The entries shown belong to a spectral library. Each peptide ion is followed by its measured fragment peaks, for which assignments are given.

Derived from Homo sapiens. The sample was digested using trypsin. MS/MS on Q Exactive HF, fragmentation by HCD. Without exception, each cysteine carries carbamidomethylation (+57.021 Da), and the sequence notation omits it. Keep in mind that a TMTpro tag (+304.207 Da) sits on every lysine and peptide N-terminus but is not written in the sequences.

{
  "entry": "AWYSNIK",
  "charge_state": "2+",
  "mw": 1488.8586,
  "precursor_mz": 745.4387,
  "data": {"159.092": [3, "immonium W"],"173.150": 7,"179.170": 7,"215.230": 3,"230.171": 35,"233.181": 29,"304.231": 3,"305.215": [34, "tag ion"],"348.257": [27, "a_1+"],"375.250": 3,"376.252": [100, "b_1+"],"388.288": 10,"451.320": [73, "y_1+"],"504.311": 4,"534.337": [17, "a_2+"],"548.374": 15,"562.332": [49, "b_2+"],"564.405": [23, "y_2+"],"604.345": 3,"611.361": 3,"617.394": 7,"661.420": [3, "y_3-NH3+"],"662.417": 6,"678.448": [24, "y_3+"],"697.400": [14, "a_3+"],"725.395": [36, "b_3+"],"730.480": 7,"736.434": [3, "parent-H2O++"],"736.926": [7, "parent-NH3++"],"765.481": [48, "y_4+"],"774.426": 3,"784.432": [3, "a_4+"],"794.417": [4, "b_4-H2O+"],"812.427": [20, "b_4+"],"829.549": 7,"885.439": 4,"898.475": [7, "a_5+"],"908.459": [6, "b_5-H2O+"],"926.471": [46, "b_5+"],"928.545": [31, "y_5+"],"943.593": 5,"954.486": 3,"960.511": 4,"1011.561": [9, "a_6+"],"1031.544": 3,"1039.556": [28, "b_6+"],"1057.565": 3,"1096.561": 3,"1097.581": 4,"1106.586": 3,"1114.623": [24, "y_6+"],"1167.602": 3,"1181.630": 3,"1185.659": 9,"1257.695": 6,"1260.704": 8,"1299.708": 3,"1311.711": 9,"1316.748": 3,"1317.729": 10,"1328.732": 48,"1329.731": 62,"1334.751": 44,"1335.749": 76}
}
Confidence: very high, 99%